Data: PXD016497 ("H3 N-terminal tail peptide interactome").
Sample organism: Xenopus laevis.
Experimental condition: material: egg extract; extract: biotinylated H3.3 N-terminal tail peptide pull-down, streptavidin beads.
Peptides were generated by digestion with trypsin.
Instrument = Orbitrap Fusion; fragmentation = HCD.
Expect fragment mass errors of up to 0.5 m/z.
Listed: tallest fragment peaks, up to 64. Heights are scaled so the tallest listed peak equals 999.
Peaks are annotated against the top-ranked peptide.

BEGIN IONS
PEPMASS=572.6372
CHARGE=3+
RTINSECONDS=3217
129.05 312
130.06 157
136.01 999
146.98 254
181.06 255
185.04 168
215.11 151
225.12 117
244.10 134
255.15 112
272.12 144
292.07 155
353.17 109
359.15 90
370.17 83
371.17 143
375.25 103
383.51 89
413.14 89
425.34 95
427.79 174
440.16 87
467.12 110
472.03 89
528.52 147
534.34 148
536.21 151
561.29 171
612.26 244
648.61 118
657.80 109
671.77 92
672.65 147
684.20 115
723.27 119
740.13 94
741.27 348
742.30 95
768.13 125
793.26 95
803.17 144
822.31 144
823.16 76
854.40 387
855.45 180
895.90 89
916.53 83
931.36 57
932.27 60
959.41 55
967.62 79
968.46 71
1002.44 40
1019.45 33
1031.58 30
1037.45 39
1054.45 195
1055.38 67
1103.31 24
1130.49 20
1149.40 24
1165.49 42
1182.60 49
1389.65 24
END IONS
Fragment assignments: 129.05 y1-H2O; 136.01 Imm-Y; 146.98 y1; 292.07 b2; 370.17 y3-H2O; 371.17 y3-NH3 or y6^2; 375.25 b6^2; 427.79 y7^2; 612.26 y5; 648.61 y11^2; 723.27 y6-H2O; 741.27 y6; 742.30 y6 M+1; 854.40 y7; 855.45 y7 M+1; 967.62 y8; 1037.45 y9-NH3; 1054.45 y9; 1055.38 y9 M+1; 1165.49 y10-NH3; 1182.60 y10
Top hit: YQELQSLLESHQLK 99%
Mods: none; Intensity explained: 49%; Organism: Xenopus laevis; Order not shown by the fragments: Y1-Q2, S10-L13